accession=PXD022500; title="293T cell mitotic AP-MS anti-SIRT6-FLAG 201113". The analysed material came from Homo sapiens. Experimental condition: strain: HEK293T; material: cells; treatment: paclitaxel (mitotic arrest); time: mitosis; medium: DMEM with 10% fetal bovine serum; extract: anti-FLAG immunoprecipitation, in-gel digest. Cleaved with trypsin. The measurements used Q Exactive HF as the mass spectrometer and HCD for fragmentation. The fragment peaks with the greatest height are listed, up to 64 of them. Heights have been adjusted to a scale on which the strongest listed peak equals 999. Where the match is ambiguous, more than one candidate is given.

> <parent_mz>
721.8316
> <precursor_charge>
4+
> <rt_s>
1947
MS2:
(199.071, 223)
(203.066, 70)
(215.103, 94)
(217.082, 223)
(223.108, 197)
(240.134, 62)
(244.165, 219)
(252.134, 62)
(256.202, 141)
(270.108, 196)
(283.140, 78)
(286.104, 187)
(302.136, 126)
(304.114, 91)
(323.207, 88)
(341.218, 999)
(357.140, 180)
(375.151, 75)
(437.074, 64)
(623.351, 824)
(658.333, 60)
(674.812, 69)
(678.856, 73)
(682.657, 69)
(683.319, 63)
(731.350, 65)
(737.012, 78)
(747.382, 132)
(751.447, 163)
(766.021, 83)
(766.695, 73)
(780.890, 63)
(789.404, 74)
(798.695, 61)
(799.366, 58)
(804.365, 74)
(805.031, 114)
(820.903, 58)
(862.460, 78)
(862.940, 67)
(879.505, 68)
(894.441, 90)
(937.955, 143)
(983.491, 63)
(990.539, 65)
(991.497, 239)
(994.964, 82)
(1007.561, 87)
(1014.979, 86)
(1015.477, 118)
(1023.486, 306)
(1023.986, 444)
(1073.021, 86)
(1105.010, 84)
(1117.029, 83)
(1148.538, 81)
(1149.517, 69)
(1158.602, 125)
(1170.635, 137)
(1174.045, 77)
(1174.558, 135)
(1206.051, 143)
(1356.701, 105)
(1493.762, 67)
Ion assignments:
244.165	y2 +PK
341.218	y3 +P
623.351	y6 +PGQ
751.447	y7 +K
879.505	y8 +Q
1007.561	y9 +Q
1170.635	y10 +Y
1356.701	y11 +W
678.856	y11++
1493.762	y12 +H
747.382	y12++
820.903	y13++ +M[+15.9949]
894.441	y14++ +F
937.955	y15++ +S
994.964	y16++ +N
1023.486	y17++ +G
682.657	y17+++
1105.010	y18++ +Y
737.012	y18+++
1148.538	y19++ +S
766.021	y19+++
1206.051	y20++ +D
804.365	y20+++
375.151	b4
323.207	y3-H2O
990.539	y9-NH3
1014.979	y17-NH3++
1073.021	y18-CH4SO++
1174.045	y20-CH4SO++
270.108	b3-H2O
357.140	b4-H2O
199.071	SE-H2O internal
203.066	DS internal
215.103	VD internal
217.082	SE internal
283.140	PGQ internal
286.104	SES-H2O internal
302.136	SVD internal
304.114	SES internal
1015.477	y17-NH3++ M+1
1023.986	y17++ M+1
Putative peptide: ASESVDSYGNSFM[+15.9949]HWYQQKPGQPPK [confident]
Formula: C128H182N34O41S; Precursor error: +1.7 ppm; Matched intensity: 76%; Bonds covered: 18 of 24; Observed mass: 2883.297 Da